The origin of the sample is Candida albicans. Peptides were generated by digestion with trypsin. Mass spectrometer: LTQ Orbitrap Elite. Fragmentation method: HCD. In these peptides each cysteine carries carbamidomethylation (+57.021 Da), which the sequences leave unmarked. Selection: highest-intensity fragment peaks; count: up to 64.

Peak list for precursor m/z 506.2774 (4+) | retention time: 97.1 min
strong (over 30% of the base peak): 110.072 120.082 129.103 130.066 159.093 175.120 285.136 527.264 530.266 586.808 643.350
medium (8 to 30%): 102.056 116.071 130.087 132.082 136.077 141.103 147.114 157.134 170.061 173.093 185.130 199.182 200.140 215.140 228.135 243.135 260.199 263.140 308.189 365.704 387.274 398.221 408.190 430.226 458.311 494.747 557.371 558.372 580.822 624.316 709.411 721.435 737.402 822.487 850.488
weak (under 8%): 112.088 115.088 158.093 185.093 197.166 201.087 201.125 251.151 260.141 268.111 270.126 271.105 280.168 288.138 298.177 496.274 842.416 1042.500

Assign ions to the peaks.
102.056: Imm-E
110.072: Imm-H
112.088: Imm-R-NH3
120.082: Imm-F
157.134: int(IA-CO)
158.093: y1-NH3
173.093: int(AE-CO)
175.120: y1
185.130: int(IA)
201.087: int(AE)
215.140: int(LE-CO)
243.135: int(LE)
251.151: int(HL)
285.136: b2
308.189: y5(2+)
365.704: y6(2+)
398.221: b3
430.226: y7(2+)
494.747: y8(2+)
527.264: b4
530.266: y9(2+)
586.808: y10(2+)
624.316: b5
643.350: y11(2+)
709.411: a6
737.402: b6
822.487: a7
842.416: y7-NH3
850.488: b7
1042.500: y9-NH3

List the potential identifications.
FHLEPLLIAEEDRNVAR 0.99

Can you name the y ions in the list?
y1, y5, y6, y7, y8, y9, y10 and y11.

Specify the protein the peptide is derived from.
NADH dehydrogenase [ubiquinone] 1 alpha subcomplex subunit 13 (CAALFM_C108080CA, A0A1D8PE69), residues 63 to 79.